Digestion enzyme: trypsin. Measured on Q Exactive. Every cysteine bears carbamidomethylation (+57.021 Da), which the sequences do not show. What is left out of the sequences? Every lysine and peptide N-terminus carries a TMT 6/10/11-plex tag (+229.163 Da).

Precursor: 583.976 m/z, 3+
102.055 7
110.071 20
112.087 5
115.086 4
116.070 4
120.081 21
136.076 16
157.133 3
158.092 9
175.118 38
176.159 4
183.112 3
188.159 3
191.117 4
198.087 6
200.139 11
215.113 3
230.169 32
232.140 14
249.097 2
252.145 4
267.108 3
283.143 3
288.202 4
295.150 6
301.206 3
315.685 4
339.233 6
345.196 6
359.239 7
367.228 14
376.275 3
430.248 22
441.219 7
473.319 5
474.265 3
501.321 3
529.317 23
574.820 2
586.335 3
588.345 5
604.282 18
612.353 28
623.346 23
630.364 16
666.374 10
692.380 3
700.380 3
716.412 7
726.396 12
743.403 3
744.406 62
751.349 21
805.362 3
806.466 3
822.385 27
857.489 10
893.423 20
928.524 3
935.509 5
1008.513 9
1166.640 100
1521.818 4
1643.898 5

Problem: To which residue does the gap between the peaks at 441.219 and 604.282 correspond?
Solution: Difference 163.063, in line with tyrosine (Y) (residue mass 163.063).

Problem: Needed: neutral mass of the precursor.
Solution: 1748.906 Da, where the mass equals 3 times (m/z − 1.00728).

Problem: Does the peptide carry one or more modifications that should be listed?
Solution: No, none to report.

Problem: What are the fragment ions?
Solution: 102.055 = imm. E, 110.071 = imm. H, 112.087 = imm. R-NH3, 120.081 = imm. F, 136.076 = imm. Y, 158.092 = y1-NH3+, 175.118 = y1+, 230.169 = cleaved tag, 249.097 = int(EH-H2O), 267.108 = int(EH), 295.150 = y2-NH3+, 301.206 = b1+, 430.248 = b2+, 441.219 = y3+, 501.321 = a3+, 529.317 = b3+, 604.282 = y4+, 612.353 = b4-H2O+, 630.364 = b4+, 716.412 = a5+, 726.396 = b5-H2O+, 744.406 = b5+, 751.349 = y5+, 805.362 = y6-NH3+, 822.385 = y6+, 857.489 = b6+, 893.423 = y7+, 928.524 = b7+

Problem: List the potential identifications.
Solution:
1) AEVTNLAAFYEHR | 99%

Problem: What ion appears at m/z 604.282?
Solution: That peak, m/z 604.282, is y4+: the last 4 residues (YEHR), charge 1+.

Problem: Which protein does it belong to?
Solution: Replication factor C subunit 3 (NEMVEDRAFT_v1g166966, A7S695), residues 309 to 321.

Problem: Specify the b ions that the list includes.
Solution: b1, b2, b3, b4, b5, b6 and b7.

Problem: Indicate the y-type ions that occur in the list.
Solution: y1, y3, y4, y5, y6 and y7.